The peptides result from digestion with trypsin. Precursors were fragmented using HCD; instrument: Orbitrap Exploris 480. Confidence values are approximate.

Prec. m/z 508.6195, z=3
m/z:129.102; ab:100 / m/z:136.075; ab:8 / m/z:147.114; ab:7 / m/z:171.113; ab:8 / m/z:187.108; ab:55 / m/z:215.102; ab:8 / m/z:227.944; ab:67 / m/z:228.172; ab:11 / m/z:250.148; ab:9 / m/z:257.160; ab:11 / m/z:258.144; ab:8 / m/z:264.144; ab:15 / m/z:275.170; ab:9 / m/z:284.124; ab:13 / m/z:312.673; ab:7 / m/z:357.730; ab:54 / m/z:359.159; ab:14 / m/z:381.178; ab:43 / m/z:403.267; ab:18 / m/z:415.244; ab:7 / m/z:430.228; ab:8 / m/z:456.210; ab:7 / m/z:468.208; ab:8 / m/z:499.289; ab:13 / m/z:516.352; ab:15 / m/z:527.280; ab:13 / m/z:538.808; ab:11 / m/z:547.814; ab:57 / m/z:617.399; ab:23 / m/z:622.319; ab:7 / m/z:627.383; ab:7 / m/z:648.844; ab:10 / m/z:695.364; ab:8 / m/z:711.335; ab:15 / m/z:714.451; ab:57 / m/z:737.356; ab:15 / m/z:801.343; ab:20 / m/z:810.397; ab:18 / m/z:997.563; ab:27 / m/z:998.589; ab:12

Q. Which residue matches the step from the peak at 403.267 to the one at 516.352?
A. Observed difference: 113.085. Matching residue: leucine or isoleucine (L/I). Residue mass: 113.084.

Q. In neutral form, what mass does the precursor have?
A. Applying (m/z − 1.00728) × 3 yields 1522.837 Da.

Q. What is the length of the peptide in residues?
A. Residues: 14.

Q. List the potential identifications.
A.
* VKDSPPADPTIKQK, 99%

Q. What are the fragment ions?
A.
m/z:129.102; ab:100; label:y1-H2O+ / m/z:136.075; ab:8; label:none / m/z:147.114; ab:7; label:y1+ / m/z:171.113; ab:8; label:none / m/z:187.108; ab:55; label:none / m/z:215.102; ab:8; label:none / m/z:227.944; ab:67; label:none / m/z:228.172; ab:11; label:b2+ / m/z:250.148; ab:9; label:none / m/z:257.160; ab:11; label:y2-H2O+ / m/z:258.144; ab:8; label:y2-NH3+ / m/z:264.144; ab:15; label:b5++ / m/z:275.170; ab:9; label:y2+ / m/z:284.124; ab:13; label:internal-PAD / m/z:312.673; ab:7; label:b6++ / m/z:357.730; ab:54; label:y6++ / m/z:359.159; ab:14; label:none / m/z:381.178; ab:43; label:internal-PPAD / m/z:403.267; ab:18; label:y3+ / m/z:415.244; ab:7; label:y7++ / m/z:430.228; ab:8; label:b4+ / m/z:456.210; ab:7; label:none / m/z:468.208; ab:8; label:none / m/z:499.289; ab:13; label:y9++ / m/z:516.352; ab:15; label:y4+ / m/z:527.280; ab:13; label:b5+ / m/z:538.808; ab:11; label:y10-H2O++ / m/z:547.814; ab:57; label:y10++ / m/z:617.399; ab:23; label:y5+ / m/z:622.319; ab:7; label:none / m/z:627.383; ab:7; label:none / m/z:648.844; ab:10; label:y12++ / m/z:695.364; ab:8; label:b7+ / m/z:711.335; ab:15; label:none / m/z:714.451; ab:57; label:y6+ / m/z:737.356; ab:15; label:none / m/z:801.343; ab:20; label:none / m/z:810.397; ab:18; label:b8+ / m/z:997.563; ab:27; label:y9+ / m/z:998.589; ab:12; label:none

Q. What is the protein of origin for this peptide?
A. glutathione transferase (GW7_18917, G5B637, Heterocephalus glaber), residues 221 to 234; number of other genes with the same peptide: 1.

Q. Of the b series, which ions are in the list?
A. b2, b4, b5, b6, b7 and b8.

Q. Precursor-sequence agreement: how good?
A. The error is +0.8 ppm, given a calculated m/z of 508.6191.

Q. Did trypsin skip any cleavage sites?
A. 2 missed, following K2 and K12.